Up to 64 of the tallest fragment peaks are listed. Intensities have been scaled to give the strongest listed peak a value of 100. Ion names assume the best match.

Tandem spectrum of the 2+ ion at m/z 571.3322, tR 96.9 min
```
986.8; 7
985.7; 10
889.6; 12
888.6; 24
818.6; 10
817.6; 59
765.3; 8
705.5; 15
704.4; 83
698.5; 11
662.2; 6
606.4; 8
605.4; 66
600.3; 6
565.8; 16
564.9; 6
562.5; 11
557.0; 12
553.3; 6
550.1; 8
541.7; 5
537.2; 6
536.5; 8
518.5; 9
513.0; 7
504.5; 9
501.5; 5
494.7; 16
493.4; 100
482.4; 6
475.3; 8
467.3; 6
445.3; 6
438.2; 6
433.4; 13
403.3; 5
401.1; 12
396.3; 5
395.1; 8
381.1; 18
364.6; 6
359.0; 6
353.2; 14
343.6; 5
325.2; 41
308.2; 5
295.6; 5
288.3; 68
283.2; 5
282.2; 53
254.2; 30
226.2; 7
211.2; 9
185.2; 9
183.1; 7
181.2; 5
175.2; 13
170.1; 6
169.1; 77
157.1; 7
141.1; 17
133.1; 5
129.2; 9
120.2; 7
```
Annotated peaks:
y1 +R 175.2
y2 +L 288.3
y3 +D 403.3
y4 +T 504.5
y5 +T 605.4
y6 +V 704.4
y7 +I 817.6
y8 +A 888.6
y9 +P 985.7
y9^2 493.4
b2 +[Carbamyl]-LP 254.2
b3 +A 325.2
b4 +I 438.2
b5 +V 537.2
b3-17 308.2
a1 129.2
a2 226.2
p-18^2 562.5
y5+i 606.4
y6+i 705.5
y7+i 818.6
y8+i 889.6
y9+i 986.8
Possible identities:
* [Carbamyl]-LPAIVTTDLR (0.85)
Modifications: carbamylation on the N-terminus; Calculated mass: 1140.6503 Da; Backbone bonds with an ion: 9 of 9; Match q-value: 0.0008; Neutral mass: 1140.650 Da; Order taken from the database: none

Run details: The biological material was derived from Methylorubrum extorquens PA1. Experimental condition: strain: PA1; material: bacterial cells; setting: in planta (Arabidopsis thaliana phyllosphere). The peptides come from proteins digested with trypsin. Fragmentation: HCD; instrument: Orbitrap Fusion. Fragment m/z values are accurate only to about 0.5.